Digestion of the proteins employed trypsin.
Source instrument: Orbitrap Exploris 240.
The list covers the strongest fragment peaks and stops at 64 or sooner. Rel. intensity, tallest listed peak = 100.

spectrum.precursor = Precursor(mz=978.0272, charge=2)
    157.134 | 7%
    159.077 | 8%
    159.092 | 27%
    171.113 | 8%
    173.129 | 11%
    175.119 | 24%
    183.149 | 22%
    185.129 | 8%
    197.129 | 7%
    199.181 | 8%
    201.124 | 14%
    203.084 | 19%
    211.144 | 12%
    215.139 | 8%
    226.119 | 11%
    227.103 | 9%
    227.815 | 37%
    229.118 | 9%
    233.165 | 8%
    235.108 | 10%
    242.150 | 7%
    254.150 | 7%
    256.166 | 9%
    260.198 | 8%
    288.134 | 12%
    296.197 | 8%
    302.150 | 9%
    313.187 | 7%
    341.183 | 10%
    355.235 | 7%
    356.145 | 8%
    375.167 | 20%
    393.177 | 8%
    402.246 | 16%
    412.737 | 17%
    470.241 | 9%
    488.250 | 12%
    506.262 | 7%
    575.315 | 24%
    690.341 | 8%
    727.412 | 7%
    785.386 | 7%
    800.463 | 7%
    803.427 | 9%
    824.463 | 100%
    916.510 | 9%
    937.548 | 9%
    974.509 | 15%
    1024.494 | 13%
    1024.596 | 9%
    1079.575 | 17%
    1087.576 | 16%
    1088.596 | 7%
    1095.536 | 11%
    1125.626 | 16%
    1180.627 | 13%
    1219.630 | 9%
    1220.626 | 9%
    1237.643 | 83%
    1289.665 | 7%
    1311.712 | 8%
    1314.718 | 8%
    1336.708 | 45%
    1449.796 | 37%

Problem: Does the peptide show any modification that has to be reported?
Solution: None.

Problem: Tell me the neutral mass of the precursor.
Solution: The m/z less the proton mass (1.00728), all multiplied by 2, is 1954.040 Da.

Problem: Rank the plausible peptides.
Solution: FSASILVGTYLLDTIGER - 0.99

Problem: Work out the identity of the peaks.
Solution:
  1237.643 y11
  1336.708 y12
  1449.796 y13
  575.315 y5
  175.119 y1
  375.167 b4-18
  1079.575 y9
  1180.627 y10
  288.134 b3-18
  488.250 b5-18
  235.108 b2
  1220.626 y11-17
  803.427 y7
  916.510 y8
  1219.630 y11-18
  690.341 y6
  393.177 b4
  506.262 b5

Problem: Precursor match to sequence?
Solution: The m/z should be 978.0278 in theory, so the error is -0.7 ppm.

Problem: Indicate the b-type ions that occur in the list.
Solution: b2, b4 and b5.

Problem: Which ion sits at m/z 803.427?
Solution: The peak at m/z 803.427 is the ion y7, which here means the last 7 residues (LDTIGER), charge 1+.

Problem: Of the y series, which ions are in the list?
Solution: y1, y5, y6, y7, y8, y9, y10, y11, y12 and y13.